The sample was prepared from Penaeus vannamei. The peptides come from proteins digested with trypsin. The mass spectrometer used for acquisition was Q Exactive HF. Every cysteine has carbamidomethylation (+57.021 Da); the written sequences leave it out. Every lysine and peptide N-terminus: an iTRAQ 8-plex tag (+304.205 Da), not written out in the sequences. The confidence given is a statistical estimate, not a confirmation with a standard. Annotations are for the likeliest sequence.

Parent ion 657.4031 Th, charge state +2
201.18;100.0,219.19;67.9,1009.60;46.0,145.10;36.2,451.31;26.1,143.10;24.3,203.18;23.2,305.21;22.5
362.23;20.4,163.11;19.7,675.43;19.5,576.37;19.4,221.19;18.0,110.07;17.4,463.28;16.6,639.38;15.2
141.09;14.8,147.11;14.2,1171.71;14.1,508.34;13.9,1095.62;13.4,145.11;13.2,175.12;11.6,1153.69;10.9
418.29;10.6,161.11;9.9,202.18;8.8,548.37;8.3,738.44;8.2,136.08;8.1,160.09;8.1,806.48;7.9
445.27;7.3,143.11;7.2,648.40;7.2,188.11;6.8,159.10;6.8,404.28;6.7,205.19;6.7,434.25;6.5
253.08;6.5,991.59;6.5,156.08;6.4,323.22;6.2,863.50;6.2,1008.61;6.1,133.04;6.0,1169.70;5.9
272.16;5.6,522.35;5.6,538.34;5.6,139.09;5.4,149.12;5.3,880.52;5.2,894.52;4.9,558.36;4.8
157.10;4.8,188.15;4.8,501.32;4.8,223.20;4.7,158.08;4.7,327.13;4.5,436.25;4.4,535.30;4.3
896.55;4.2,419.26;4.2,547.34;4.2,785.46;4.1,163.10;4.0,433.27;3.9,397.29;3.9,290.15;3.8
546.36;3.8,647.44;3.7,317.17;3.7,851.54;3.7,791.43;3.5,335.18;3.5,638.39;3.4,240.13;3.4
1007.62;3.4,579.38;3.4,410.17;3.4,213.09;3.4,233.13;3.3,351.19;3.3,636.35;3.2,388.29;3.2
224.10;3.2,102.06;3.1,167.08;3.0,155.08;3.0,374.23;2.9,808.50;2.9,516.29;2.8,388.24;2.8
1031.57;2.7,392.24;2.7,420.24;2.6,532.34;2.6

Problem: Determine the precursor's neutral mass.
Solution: Taking the proton mass 1.00728 off the m/z and then multiplying by 2 gives 1312.792 Da.

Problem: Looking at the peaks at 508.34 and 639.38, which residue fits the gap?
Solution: It works out to 131.04, which fits methionine (M) (residue mass 131.04).

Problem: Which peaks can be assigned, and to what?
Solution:
- y1, 451.31
- y2, 508.34
- y3, 639.38
- y4, 738.44
- y5, 851.54
- b1, 362.23
- b2, 463.28
- b3, 576.37
- b4, 675.43
- b5, 806.48
- b6, 863.50
- b2-H2O, 445.27
- b3-H2O, 558.36
- a3, 548.37
- a4, 647.44
- p-H2O^2, 648.40

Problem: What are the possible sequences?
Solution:
#1 GTIVMGK | very strong, 99%

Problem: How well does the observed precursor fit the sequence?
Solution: The computed m/z is 657.4072; the error is therefore -6.2 ppm.

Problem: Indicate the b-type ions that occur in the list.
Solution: b1, b2, b3, b4, b5 and b6.

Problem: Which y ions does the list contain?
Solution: y1, y2, y3, y4 and y5.